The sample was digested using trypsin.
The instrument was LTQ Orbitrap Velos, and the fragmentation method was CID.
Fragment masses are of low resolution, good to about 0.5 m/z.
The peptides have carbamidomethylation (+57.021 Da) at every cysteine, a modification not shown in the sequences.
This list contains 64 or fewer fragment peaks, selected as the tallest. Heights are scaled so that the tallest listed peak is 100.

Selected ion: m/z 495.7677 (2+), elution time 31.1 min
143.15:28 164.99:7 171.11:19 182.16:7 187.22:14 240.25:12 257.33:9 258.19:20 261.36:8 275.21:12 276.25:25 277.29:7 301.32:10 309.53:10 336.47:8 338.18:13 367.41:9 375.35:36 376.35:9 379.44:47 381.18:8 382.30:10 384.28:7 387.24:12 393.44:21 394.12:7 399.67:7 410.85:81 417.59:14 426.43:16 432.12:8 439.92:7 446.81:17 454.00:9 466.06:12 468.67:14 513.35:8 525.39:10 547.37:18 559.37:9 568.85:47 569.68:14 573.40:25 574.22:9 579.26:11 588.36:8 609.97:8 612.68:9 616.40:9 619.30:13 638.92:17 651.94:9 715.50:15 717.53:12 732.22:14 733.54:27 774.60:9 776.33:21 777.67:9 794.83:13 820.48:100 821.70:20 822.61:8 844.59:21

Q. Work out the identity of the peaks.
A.
* 276.25 = y2
* 375.35 = y3
* 573.40 = y5
* 733.54 = y6
* 367.41 = y6 2+
* 820.48 = y7
* 410.85 = y7 2+
* 171.11 = b2
* 258.19 = b3
* 616.40 = b6
* 715.50 = b7
* 844.59 = b8
* 240.25 = b3-H2O
* 143.15 = a2
* 376.35 = y3 iso1
* 574.22 = y5 iso1

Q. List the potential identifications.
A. GISCVVVEK (prob. 0.99)

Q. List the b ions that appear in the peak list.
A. b2, b3, b6, b7 and b8.

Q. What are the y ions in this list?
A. y2, y3, y5, y6 and y7.